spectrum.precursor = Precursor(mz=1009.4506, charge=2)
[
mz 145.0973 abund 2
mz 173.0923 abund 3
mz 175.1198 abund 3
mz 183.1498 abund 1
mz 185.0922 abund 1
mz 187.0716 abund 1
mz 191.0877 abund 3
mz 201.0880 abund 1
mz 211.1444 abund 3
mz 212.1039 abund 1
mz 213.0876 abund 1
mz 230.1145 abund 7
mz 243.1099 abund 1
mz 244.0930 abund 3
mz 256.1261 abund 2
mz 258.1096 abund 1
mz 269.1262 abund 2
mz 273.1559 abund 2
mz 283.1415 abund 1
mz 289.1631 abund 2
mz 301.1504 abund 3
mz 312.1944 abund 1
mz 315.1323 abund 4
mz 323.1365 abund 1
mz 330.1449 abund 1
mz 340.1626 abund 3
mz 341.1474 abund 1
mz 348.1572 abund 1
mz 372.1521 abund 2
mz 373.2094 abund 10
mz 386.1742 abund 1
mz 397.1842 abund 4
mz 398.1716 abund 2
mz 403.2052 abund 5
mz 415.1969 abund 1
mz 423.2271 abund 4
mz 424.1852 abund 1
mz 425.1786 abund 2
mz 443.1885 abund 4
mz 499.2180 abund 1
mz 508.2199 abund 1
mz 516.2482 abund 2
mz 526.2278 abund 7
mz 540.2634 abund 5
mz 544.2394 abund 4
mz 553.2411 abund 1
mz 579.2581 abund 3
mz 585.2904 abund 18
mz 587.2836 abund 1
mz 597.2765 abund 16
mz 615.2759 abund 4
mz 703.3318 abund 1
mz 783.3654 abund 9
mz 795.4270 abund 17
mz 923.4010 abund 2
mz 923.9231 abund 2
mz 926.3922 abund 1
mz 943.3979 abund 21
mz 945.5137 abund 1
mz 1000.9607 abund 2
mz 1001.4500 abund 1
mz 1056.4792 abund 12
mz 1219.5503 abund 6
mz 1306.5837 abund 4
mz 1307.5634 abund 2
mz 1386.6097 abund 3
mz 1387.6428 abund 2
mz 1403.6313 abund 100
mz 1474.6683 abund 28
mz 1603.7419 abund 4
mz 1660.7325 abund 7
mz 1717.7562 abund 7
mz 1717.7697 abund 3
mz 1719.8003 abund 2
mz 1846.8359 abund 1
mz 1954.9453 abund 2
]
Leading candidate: TAGAGGEAPSYIC(cam)WGHNNR 99%
Monoisotopic mass: 2016.8861 Da | Explained intensity: 69% | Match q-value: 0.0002 | From protein: Glutamine synthetase 2 (glnA2, A0ABY3Z964) | Position in protein: 304-322 | Protein's organism: Streptomyces rimosus | Neutral mass: 2016.887 Da | Order not shown by the fragments: T1-A2, W14-G15
Peak assignments:
a2: 145.0973
b2: 173.0923
y1: 175.1198
internal PS: 185.0922
internal GE: 187.0716
internal EA: 201.0880
b3-H2O: 212.1039
b3: 230.1145
internal GAGG: 243.1099
internal GGE: 244.0930
internal GEA: 258.1096
a4: 273.1559
b4-H2O: 283.1415
y2: 289.1631
b4: 301.1504
internal AGGE: 315.1323
internal PSY-H2O: 330.1449
b5-H2O: 340.1626
internal PSY: 348.1572
y3-NH3: 386.1742
b6-H2O: 397.1842
y3: 403.2052
b6: 415.1969
b7-H2O: 526.2278
y4: 540.2634
b7: 544.2394
a8: 587.2836
b8: 615.2759
y6: 783.3654
y17^2+: 923.4010
y7: 943.3979
y8: 1056.4792
y9: 1219.5503
y10: 1306.5837
y11-NH3: 1386.6097
y11: 1403.6313
y12: 1474.6683
y14: 1660.7325
y15: 1717.7562

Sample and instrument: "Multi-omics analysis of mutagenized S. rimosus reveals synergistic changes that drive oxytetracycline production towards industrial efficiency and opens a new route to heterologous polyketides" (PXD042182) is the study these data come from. Organism(s): Streptomyces rimosus subsp. rimosus. Recorded for this sample: material: cells. The peptides come from proteins digested with trypsin. Acquisition was done on Q Exactive HF. Fragments with a clear isotope pattern were recalculated as singly charged ions.